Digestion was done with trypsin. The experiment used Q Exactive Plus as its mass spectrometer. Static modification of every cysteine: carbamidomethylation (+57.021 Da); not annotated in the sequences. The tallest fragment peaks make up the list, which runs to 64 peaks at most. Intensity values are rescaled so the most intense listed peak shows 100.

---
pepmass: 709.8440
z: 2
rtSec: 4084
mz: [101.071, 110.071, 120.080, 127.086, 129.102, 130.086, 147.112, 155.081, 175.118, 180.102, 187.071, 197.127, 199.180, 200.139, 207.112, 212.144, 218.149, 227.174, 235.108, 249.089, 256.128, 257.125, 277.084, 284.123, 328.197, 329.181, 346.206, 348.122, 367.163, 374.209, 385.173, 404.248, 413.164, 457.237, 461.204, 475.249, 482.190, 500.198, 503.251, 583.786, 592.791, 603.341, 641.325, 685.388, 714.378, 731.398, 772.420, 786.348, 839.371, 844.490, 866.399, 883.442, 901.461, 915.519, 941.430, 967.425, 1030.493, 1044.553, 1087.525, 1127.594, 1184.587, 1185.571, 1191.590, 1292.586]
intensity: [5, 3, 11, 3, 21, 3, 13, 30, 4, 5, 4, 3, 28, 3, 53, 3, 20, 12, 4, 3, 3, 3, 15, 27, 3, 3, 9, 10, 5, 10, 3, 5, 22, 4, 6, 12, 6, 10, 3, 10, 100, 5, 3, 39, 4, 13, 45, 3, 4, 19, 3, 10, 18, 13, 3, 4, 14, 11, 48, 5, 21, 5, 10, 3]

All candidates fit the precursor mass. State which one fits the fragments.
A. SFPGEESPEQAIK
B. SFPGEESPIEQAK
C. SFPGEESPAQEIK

B, SFPGEESPIEQAK. A count of matched b and y ions gives 9 for A, 12 for B and 9 for C.

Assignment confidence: confident
Annotation: y11++ (592.791), a2+ (207.112), y10+ (1087.525), y7+ (772.420), y6+ (685.388), internal PG (155.081), internal PGE (284.123), internal PGEE (413.164), y11+ (1184.587), y1-H2O+ (129.102), y2+ (218.149), y8+ (901.461), y9+ (1030.493), y1+ (147.112), y4+ (475.249), immonium F (120.080), y11-H2O++ (583.786), internal PGEES (500.198), y8-H2O+ (883.442), y3+ (346.206), immonium Q (101.071), b2+ (235.108), y4-H2O+ (457.237), internal GE (187.071), internal PG-CO (127.086), y2-H2O+ (200.139), y1-NH3+ (130.086), y3-NH3+ (329.181), y3-H2O+ (328.197)